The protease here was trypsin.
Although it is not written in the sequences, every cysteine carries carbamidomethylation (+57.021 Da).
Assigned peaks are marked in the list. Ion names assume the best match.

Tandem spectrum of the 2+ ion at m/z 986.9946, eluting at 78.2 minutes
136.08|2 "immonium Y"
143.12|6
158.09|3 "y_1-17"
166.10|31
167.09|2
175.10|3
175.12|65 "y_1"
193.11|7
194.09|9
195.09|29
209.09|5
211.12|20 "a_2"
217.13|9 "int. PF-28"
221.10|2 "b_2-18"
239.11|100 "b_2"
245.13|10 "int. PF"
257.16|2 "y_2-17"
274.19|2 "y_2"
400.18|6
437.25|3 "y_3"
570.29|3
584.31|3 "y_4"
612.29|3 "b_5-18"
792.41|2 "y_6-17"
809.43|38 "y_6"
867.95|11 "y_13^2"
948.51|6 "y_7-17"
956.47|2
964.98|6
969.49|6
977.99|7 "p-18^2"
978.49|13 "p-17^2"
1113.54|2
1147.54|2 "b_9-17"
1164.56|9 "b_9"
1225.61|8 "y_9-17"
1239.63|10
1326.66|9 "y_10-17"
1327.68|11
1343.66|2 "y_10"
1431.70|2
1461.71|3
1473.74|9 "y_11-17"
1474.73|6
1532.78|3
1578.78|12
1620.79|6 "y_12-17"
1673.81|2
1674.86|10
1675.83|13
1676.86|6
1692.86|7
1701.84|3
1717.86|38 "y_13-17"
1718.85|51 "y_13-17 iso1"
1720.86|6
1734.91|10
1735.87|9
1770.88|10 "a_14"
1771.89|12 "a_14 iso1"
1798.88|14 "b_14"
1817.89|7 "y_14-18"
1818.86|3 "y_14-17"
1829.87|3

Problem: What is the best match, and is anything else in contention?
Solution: HTPFFTNYRPQFYVR
Match confidence: confident, 99%
Lower-ranked matches: none close

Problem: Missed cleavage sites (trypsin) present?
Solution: No.

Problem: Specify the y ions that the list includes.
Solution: y1, y2, y3, y4, y6, y10 and y13.

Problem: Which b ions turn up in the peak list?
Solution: b2, b9 and b14.